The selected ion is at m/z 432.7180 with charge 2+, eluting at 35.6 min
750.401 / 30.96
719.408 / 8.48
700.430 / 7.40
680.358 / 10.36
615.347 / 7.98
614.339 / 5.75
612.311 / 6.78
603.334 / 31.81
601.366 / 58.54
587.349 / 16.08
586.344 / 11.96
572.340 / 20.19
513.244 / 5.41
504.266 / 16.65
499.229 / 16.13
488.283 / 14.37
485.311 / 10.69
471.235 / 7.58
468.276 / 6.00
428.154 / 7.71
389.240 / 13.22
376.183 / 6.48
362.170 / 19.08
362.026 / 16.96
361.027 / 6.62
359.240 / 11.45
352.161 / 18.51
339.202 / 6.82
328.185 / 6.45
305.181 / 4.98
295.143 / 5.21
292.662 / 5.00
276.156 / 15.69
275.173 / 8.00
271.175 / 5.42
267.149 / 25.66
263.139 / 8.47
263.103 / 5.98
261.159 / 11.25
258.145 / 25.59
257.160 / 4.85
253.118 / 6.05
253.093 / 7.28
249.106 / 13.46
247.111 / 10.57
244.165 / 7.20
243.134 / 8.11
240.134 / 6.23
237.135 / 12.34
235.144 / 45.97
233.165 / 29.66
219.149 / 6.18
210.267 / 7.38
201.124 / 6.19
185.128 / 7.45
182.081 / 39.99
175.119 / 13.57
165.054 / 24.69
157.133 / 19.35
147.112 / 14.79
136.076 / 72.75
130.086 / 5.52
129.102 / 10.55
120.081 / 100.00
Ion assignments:
182.081 → y1
253.118 → y2
237.135 → b2
352.161 → b3
499.229 → b4
612.311 → b5
471.235 → a4
376.183 → DFI internal
513.244 → HDFI internal
120.081 → immonium F
136.076 → immonium Y
ID: VHDFIAY (0.60); else anything else (0.40)
Measured neutral mass: 863.421 Da

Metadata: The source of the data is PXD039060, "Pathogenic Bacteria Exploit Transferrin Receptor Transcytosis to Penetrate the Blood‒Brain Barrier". Biological source: Homo sapiens. Sample conditions: strain: HBMEC (human brain microvascular endothelial cells). The digesting enzyme was trypsin. Instrument and fragmentation method: Q Exactive HF, HCD.